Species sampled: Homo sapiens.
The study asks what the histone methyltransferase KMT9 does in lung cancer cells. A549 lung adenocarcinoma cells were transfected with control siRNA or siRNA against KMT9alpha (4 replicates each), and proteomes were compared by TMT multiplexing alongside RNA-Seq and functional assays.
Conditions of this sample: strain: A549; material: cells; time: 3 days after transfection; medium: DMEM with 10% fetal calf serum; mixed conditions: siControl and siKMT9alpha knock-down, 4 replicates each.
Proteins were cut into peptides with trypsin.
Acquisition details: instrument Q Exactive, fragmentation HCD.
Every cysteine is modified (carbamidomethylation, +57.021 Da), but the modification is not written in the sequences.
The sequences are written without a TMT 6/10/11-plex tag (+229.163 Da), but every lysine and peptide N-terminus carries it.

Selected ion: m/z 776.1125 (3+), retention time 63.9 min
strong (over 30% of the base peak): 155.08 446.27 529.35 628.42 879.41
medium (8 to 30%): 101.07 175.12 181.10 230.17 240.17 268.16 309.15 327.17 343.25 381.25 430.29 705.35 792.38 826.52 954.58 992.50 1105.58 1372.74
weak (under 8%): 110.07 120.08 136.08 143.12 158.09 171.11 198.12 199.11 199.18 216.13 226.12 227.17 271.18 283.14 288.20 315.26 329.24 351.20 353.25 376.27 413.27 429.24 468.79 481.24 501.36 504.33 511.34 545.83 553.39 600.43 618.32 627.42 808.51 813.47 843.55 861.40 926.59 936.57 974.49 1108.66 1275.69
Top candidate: ISVVPTQPGLLLSSSGDGTLR - confident
Molecular formula: C99[13C]4H177N26[15N]O33
Mass error: +2.1 ppm
Matched intensity: 88%
Bonds covered: 17 of 20
Protein match: tRNA (guanine-N(7)-)-methyltransferase non-catalytic subunit WDR4 (WDR4, P57081)
Taxon: Homo sapiens
Measured neutral mass: 2325.316 Da
Order not shown by the fragments: P5-T6, G16-D17, G18-T19
Annotation: 628.42 (b4); 529.35 (b3); 879.41 (y9); 446.27 (y4); 155.08 (int. PG); 268.16 (int. PGL); 992.50 (y10); 954.58 (b7); 792.38 (y8); 230.17 (cleaved tag); 1372.74 (y14); 327.17 (int. PTQ); 175.12 (y1); 101.07 (imm. Q); 309.15 (int. PTQ-18); 430.29 (b2); 1105.58 (y11); 181.10 (int. PT-18); 826.52 (b6); 343.25 (b1); 705.35 (y7); 381.25 (int. PGLL); 618.32 (y6); 501.36 (a3); 808.51 (b6-18); 600.43 (a4); 926.59 (a7); 936.57 (b7-18); 199.11 (int. PT); 171.11 (int. GL); 511.34 (b3-18); 199.18 (int. LL-28); 198.12 (int. QP-28); 271.18 (y2-17); 1108.66 (b9); 861.40 (y9-18); 315.26 (a1); 481.24 (int. PTQPG); 227.17 (int. LL); 1275.69 (y13); 288.20 (y2); 974.49 (y10-18); 143.12 (int. GL-28); 158.09 (y1-17); 226.12 (int. QP); 283.14 (int. QPG); 429.24 (y4-17)